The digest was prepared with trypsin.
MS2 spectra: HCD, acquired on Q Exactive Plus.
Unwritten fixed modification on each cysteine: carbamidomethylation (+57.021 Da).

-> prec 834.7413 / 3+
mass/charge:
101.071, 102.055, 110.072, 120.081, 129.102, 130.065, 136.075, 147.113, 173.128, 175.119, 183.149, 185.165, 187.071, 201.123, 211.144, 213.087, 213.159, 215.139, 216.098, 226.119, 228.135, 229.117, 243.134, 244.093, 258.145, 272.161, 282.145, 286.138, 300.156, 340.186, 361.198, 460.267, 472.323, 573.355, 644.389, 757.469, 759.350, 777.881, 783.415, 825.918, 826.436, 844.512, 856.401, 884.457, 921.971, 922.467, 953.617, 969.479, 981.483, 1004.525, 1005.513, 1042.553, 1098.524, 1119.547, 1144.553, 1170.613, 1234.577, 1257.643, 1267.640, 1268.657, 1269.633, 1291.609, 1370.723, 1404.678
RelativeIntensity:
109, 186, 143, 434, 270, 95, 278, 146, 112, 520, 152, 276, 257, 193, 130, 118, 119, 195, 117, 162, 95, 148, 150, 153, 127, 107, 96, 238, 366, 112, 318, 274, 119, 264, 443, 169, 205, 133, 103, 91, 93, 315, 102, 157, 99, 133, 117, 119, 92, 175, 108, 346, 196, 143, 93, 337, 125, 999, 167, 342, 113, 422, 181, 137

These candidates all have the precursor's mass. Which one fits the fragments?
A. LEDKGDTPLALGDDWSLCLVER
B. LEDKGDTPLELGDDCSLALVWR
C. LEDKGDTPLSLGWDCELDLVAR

Option B: LEDKGDTPLELGDDCSLALVWR. The matched b and y ions number 5 for A, 18 for B and 5 for C.

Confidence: 99%
Fragment annotation:
mz,ion
175.119,y1 +R
361.198,y2 +W
460.267,y3 +V
573.355,y4 +L
644.389,y5 +A
757.469,y6 +L
844.512,y7 +S
1004.525,y8 +C
1119.547,y9 +D
1234.577,y10 +D
1291.609,y11 +G
1404.678,y12 +L
243.134,b2 +LE
759.350,b7
856.401,b8 +P
969.479,b9 +L
1098.524,b10 +E
1268.657,b12 +LG
215.139,a2
272.161,internal SLA
282.145,internal ELG-H2O
286.138,internal LGD
300.156,internal ELG
340.186,internal PLE
102.055,immonium E